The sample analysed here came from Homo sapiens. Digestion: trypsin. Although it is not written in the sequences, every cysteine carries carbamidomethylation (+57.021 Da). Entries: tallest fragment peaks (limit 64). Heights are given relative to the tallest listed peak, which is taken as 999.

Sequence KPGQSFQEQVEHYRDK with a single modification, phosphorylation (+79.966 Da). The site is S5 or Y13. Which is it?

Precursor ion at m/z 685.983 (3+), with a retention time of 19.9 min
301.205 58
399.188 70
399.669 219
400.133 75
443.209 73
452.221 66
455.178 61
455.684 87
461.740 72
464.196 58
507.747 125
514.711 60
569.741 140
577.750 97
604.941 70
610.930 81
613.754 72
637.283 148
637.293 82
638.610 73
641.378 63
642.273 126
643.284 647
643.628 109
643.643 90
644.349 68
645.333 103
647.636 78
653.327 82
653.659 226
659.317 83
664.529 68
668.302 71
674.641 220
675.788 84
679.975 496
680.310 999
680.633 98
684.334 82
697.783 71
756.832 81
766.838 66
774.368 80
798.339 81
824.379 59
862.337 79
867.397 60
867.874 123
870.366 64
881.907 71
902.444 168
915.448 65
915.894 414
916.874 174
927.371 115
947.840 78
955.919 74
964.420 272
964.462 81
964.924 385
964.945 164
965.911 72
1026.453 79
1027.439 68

The modification lies on Y13, hence KPGQSFQEQVEHY[Phospho]RDK. Y13 accounts for y5++ at 399.669, y9++ at 642.273 and b8+ at 902.444, which S5 cannot do.

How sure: secure, 99%
Fragment ions:
- 798.339: y5+
- 399.669: y5++
- 927.371: y6+
- 464.196: y6++
- 1026.453: y7+
- 577.750: y8++
- 642.273: y9++
- 915.894: y14++
- 610.930: y14+++
- 964.420: y15++
- 643.284: y15+++
- 645.333: b6+
- 902.444: b8+
- 455.178: y6-H2O++
- 455.684: y6-NH3++
- 697.783: y10-NH3++
- 955.919: y15-NH3++
- 443.209: b8-NH3++
- 653.327: prec-H3PO4+++
- 679.975: prec-H2O+++
- 680.310: prec-NH3+++
- 964.924: y15++ iso1